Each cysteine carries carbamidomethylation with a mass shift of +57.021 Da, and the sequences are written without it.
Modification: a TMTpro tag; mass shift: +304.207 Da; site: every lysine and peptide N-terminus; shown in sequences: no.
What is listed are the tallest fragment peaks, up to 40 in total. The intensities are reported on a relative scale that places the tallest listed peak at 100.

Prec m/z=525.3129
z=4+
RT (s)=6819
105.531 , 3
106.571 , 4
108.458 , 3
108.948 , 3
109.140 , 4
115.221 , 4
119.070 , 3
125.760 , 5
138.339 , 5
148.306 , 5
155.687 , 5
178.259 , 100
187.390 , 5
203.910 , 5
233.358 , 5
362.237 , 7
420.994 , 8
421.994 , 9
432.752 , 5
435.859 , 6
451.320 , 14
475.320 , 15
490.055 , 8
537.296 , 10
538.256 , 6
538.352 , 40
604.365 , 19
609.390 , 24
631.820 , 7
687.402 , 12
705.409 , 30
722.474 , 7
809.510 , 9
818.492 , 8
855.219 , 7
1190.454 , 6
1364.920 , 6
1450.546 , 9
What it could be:
- GLETIASDVVSLASK (almost certain)
Mods: only the fixed ones
Calculated mass: 2097.2178 Da
Mass error: +2.2 ppm
Protein match: Dihydrolipoyllysine-residue acetyltransferase component of pyruvate dehydrogenase complex, mitochondrial (Dlat, Q8BMF4)
Neutral mass: 2097.222 Da
What each peak is: 362.237 [b1], 451.320 [y1], 475.320 [b2], 538.352 [y2], 604.365 [b3], 609.390 [y3], 687.402 [b4-H2O], 705.409 [b4], 722.474 [y4], 809.510 [y5], 818.492 [b5]

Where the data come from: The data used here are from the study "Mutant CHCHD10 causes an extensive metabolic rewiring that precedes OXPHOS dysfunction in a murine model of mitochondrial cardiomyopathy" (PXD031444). Sample source (organism): Mus musculus. The sample: material: heart. Protease: trypsin. Spectra were recorded on Orbitrap Fusion Lumos using HCD fragmentation.